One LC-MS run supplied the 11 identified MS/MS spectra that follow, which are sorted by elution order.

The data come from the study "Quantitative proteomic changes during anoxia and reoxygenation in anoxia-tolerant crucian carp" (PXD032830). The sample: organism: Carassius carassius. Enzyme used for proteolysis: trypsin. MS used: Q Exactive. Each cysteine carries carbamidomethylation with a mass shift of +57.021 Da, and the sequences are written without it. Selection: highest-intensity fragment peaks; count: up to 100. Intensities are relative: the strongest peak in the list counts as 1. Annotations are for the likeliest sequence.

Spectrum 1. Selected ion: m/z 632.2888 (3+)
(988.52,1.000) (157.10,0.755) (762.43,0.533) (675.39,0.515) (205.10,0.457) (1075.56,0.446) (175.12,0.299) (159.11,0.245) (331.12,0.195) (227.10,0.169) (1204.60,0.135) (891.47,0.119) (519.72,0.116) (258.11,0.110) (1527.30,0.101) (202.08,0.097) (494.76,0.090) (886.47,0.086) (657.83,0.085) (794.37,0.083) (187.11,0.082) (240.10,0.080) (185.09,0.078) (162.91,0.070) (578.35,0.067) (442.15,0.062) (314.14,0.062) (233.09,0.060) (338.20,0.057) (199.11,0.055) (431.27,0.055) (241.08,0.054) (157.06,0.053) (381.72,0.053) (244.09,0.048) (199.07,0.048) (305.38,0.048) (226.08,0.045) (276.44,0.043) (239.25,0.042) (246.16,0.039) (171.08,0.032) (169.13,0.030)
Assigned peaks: int SP-CO 157.10, y1 175.12, int SP 185.09, int PE-CO 199.11, int SN 202.08, a2 205.10, int NE-H2O 226.08, int PE 227.10, b2 233.09, int EQ-H2O 240.10, int NE 244.09, int EQ 258.11, int ESP 314.14, int SNE 331.12, y5 2+ 338.20, y6 2+ 381.72, y3 431.27, y8 2+ 494.76, y4 578.35, y11-H2O 2+ 657.83, y5 675.39, y6 762.43, y7 891.47, y8 988.52, y9 1075.56, y10 1204.60
Possible sequences: {"TMSNEQESPESPFQKR": 0.99}

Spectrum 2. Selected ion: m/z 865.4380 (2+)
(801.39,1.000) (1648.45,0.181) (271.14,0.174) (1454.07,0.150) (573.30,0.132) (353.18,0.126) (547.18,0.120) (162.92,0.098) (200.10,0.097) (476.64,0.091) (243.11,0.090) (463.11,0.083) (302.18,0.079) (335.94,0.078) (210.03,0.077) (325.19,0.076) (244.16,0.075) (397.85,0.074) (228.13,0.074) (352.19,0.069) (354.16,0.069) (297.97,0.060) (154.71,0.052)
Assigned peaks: b2 200.10, int NQ 243.11, y2 244.16, b3 271.14, b4-H2O 352.19, b4-NH3 353.18, y5 573.30, y7 801.39
Possible sequences: {"QAAVANQFVPMNTNPK": 0.90}

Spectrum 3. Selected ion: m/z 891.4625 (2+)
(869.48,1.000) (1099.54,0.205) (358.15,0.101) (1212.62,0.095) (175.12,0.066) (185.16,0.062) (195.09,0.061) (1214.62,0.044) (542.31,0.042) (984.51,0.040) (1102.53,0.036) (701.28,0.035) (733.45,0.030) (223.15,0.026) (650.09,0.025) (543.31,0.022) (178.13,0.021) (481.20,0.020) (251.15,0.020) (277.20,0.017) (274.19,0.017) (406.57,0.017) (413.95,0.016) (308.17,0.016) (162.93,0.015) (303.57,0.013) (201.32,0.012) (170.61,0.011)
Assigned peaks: y1 175.12, a2 185.16, int GH 195.09, int HL-CO 223.15, int HL 251.15, y2 274.19, int GHL 308.17, int YGH 358.15, int HLDD 481.20, y8 869.48, y9 984.51, y10 1099.54, y11 1212.62
Possible sequences: {"IVYGHLDDPAGQEIVR": 0.90}

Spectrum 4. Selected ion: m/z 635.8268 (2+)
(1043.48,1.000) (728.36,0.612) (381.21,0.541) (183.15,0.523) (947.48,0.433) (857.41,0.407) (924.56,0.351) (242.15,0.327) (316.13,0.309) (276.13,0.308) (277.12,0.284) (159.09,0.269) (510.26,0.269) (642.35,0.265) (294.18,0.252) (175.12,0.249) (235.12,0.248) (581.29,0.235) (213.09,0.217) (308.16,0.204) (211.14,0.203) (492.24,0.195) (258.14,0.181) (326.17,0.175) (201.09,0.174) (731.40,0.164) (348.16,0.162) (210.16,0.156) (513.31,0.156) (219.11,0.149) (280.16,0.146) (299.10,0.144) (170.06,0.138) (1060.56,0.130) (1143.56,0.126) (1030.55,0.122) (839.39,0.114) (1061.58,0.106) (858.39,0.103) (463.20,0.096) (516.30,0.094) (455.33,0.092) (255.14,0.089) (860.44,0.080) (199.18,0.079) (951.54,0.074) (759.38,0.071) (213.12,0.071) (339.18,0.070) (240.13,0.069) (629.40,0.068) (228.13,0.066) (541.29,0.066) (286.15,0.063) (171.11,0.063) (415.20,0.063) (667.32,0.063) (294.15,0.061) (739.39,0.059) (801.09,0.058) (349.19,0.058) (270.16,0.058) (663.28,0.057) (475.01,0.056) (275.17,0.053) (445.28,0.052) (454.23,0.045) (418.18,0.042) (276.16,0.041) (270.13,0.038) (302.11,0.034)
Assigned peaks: imm W 159.09, b2-H2O 210.16, b2-NH3 211.14, y2 294.18, int EFA 348.16, y3 381.21, int VWE 415.20, int WEF 463.20, y4-H2O 492.24, y4 510.26, y5 581.29, y6 728.36, y7-H2O 839.39, y7 857.41, y8 1043.48
Possible sequences: {"KVWEFAESFK": 0.99}

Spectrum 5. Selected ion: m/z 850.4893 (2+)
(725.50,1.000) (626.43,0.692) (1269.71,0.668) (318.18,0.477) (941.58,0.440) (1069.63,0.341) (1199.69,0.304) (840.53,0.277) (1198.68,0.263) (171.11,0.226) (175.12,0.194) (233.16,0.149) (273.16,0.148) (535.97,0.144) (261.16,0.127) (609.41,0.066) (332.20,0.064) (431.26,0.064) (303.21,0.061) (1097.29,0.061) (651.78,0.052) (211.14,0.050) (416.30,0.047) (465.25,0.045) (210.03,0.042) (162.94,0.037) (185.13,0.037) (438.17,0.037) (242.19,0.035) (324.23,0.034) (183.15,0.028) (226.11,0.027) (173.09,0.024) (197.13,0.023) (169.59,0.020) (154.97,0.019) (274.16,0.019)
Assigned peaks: b2 171.11, y1 175.12, int PI-CO 183.15, int LA 185.13, int VP 197.13, int PI 211.14, int FL-CO 233.16, int LK 242.19, int FL 261.16, y2 303.21, b3 318.18, int PIL 324.23, int FLA 332.20, y3 416.30, b4 431.26, y5-NH3 609.41, y5 626.43, y6 725.50, y7 840.53, y8 941.58, y9 1069.63, y10 1198.68, y10 M+1 1199.69, y11 1269.71
Possible sequences: {"AVFLAEQTDVPILKR": 0.99}

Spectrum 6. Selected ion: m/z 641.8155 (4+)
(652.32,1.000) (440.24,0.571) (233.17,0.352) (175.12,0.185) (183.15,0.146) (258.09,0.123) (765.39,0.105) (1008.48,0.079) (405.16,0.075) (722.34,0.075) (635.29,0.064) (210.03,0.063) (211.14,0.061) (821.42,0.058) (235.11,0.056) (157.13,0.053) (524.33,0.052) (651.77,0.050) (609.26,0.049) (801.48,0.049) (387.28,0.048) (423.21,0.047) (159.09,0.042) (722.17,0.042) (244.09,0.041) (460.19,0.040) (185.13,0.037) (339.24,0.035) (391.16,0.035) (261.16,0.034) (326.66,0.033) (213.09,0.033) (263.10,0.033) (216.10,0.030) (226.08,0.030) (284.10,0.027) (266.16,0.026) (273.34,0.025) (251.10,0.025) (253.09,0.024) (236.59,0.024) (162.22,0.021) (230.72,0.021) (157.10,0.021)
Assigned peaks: y1 175.12, int IP-CO 183.15, int IP 211.14, int PD 213.09, int QD-CO 216.10, a2 233.17, int DF-CO 235.11, int QD 244.09, int PC 258.09, b2 261.16, int DF 263.10, y5 2+ 326.66, int QDF 391.16, int PCF 405.16, y3-NH3 423.21, y3 440.24, y5-NH3 635.29, y5 652.32, y6 765.39, y8 1008.48
Possible sequences: {"FIPLKPCFYQDFNEIPDQHR": 0.90}

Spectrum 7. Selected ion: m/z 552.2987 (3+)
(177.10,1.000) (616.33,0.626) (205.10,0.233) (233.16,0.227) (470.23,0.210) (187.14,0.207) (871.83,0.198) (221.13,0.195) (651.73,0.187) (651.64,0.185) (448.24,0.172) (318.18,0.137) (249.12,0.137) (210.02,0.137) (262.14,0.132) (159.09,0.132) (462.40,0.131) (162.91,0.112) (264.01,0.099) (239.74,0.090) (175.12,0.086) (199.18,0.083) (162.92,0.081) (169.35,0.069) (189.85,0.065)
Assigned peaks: a2 177.10, b2 205.10, y2 262.14, int GFI 318.18, y4 448.24, int PASVD 470.23, y6 616.33
Possible sequences: {"GFGFILFKEPASVDK": 0.90}

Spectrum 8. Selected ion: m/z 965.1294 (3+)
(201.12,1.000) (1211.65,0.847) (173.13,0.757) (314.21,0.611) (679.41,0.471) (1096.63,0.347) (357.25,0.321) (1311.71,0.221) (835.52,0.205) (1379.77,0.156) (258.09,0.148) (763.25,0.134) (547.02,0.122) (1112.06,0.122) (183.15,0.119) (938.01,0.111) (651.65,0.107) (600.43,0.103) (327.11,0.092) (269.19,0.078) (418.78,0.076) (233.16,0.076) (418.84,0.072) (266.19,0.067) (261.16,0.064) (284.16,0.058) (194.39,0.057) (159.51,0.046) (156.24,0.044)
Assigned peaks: a2 173.13, b2 201.12, int LF-CO 233.16, int PC 258.09, int LF 261.16, b3 314.21, y3 357.25, y6 679.41, int PCCMVD 763.25, y9 1096.63, y10 1211.65
Possible sequences: {"SLLFTSEGEAPCCMVDNFRPPQPLK": 0.90}

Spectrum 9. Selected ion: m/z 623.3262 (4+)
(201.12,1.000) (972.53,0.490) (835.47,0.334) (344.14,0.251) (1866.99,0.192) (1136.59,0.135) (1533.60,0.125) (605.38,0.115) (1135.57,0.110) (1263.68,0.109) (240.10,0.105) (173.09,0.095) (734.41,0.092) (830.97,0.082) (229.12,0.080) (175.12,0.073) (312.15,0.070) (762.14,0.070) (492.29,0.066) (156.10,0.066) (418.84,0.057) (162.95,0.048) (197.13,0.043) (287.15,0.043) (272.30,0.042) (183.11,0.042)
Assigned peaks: int TA 173.09, y1 175.12, a2 201.12, b2 229.12, b3-H2O 312.15, int LDD 344.14, y4 492.29, y5 605.38, y6 734.41, y7 835.47, y8 972.53, y9 1135.57, y10 1263.68
Possible sequences: {"DLTAEQLDDILKYHTEIVFAR": 0.90}

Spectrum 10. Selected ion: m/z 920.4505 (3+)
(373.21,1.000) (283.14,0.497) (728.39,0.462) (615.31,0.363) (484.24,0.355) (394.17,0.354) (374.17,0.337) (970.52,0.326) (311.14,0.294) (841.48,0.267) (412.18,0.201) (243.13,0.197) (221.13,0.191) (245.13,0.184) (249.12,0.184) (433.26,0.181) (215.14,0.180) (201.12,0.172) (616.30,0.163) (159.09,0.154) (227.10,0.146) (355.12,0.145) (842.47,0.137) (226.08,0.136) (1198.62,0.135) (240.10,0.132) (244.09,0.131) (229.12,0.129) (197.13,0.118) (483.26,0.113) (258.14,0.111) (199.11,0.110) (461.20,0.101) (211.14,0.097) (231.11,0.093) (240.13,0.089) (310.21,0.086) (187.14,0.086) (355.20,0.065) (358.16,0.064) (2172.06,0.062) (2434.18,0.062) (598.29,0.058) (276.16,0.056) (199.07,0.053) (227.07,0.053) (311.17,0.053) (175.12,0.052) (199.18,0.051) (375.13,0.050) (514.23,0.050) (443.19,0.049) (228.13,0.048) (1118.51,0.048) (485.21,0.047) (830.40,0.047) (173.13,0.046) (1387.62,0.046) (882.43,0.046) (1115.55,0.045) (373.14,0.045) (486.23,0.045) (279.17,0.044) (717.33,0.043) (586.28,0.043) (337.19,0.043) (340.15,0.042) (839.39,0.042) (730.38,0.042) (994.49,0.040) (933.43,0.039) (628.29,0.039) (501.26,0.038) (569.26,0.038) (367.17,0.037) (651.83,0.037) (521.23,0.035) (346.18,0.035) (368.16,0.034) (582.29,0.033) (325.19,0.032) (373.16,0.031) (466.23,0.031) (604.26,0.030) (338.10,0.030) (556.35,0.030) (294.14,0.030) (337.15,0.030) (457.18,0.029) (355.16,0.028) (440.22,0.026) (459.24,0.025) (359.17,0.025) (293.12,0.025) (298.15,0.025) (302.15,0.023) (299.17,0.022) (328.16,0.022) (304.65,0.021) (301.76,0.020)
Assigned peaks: int TL-CO 187.14, int TL-H2O 197.13, int PE-CO 199.11, int DL-CO 201.12, int TL 215.14, int FT-CO 221.13, int PE 227.10, int IN 228.13, int DL 229.12, int FT-H2O 231.11, int LE 243.13, int QD 244.09, int FT 249.12, y2-H2O 258.14, y2 276.16, a2 283.14, b2 311.14, int QPE-H2O 337.15, int DLE-H2O 340.15, int TFP 346.18, int QPE 355.16, y3-H2O 355.20, int DLE 358.16, y3 373.21, int PFE 374.17, b3-H2O 394.17, b3 412.18, int PFES 461.20, y4-H2O 483.26, y4-NH3 484.24, y4 501.26, y5-NH3 598.29, y5 615.31, y6 728.39, y7 841.48, y8 970.52, y10 1198.62
Possible sequences: {"YFTFPFESATLEQDLELINQPEK": 0.90}

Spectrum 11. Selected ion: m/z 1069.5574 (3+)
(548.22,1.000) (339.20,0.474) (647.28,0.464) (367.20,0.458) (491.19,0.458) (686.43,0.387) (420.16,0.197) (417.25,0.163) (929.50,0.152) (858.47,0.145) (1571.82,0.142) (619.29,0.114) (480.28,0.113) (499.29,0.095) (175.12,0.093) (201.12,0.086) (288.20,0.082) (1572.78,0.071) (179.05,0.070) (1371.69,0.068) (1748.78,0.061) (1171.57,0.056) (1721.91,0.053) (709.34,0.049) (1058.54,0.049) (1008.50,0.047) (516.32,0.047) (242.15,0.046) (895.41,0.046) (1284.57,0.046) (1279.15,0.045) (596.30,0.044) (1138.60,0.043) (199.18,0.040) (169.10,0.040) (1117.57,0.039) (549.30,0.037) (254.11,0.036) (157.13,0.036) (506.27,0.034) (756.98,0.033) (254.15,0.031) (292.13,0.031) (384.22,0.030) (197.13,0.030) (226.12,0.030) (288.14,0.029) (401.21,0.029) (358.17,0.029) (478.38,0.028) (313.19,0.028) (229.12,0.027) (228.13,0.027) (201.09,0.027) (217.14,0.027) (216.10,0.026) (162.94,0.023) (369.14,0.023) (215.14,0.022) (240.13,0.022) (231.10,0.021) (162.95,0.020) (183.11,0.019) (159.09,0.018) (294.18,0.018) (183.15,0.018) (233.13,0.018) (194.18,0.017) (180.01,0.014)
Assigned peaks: y1 175.12, a3 226.12, b3 254.11, y2 288.20, a4 339.20, b4 367.20, int QAAL 384.22, y3 417.25, b5 480.28, y4-NH3 499.29, y4 516.32, b6-H2O 549.30, y6 686.43, y8 858.47, y9 929.50, y10 1058.54
Possible sequences: {"(-17.03)-QAAIISAEGDSQAALLIANSLQEAGDGLVELR": 0.90}